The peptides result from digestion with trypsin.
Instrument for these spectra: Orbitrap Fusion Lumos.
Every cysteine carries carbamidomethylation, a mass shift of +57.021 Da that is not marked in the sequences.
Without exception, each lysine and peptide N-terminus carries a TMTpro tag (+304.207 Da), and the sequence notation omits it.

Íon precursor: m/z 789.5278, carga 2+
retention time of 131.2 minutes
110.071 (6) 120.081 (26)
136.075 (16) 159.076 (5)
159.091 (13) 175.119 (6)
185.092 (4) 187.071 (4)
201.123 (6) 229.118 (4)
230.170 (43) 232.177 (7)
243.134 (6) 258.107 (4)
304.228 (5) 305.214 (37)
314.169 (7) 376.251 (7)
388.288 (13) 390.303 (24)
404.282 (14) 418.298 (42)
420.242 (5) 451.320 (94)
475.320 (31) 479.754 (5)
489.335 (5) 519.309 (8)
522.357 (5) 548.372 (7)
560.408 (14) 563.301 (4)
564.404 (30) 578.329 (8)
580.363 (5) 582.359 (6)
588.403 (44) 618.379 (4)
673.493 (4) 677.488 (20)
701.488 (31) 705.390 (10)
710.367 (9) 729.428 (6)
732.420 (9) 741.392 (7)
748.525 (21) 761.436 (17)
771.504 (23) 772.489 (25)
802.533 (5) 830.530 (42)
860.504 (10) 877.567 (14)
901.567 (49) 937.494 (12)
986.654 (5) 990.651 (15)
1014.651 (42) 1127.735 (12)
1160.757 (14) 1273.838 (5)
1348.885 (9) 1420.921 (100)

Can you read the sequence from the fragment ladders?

The precursor at m/z 789.5278, charge 2+, has a neutral mass of 1577.041 Da.

Beginning at water plus a proton (19.018), read the y ions from the C-terminus:
y1 451.320: +432.302 = K(+304.21)
y2 564.404: +113.084 = L/I
y3 677.488: +113.084 = L/I
y4 748.525: +71.037 = A
y5 877.567: +129.042 = E
y6 990.651: +113.084 = L/I
y8 1160.757: +170.106 = possibly A + V, or G + L/I (order not shown)
Subtracting the last y ion from MH+: 417.29 = L/I with the terminal +304.21

Starting from a proton (1.007), the b series reads from the N-terminus:
b1 418.298: +417.291 = L/I with the terminal +304.21
b2 475.320: +57.022 = G
b3 588.403: +113.083 = L/I
b4 701.488: +113.085 = L/I
b5 830.530: +129.042 = E
b6 901.567: +71.037 = A
b7 1014.651: +113.084 = L/I
b8 1127.735: +113.084 = L/I
Difference between MH+ less water and the last b ion: 432.30 = K(+304.21)

The match is LGLLEALLK (calculated mass 1577.041 Da). The mass differences alone cannot distinguish L from I.

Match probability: 99%
Fragment assignments:
y1: 451.320
y2: 564.404
y3: 677.488
y4: 748.525
y5: 877.567
y6: 990.651
y8: 1160.757
b1: 418.298
b2: 475.320
b3: 588.403
b4: 701.488
b5: 830.530
b6: 901.567
b7: 1014.651
b8: 1127.735
a1: 390.303
a3: 560.408
a4: 673.493
a5: 802.533
a7: 986.654
internal-LE: 243.134
internal-LEA: 314.169
tag ion: 305.214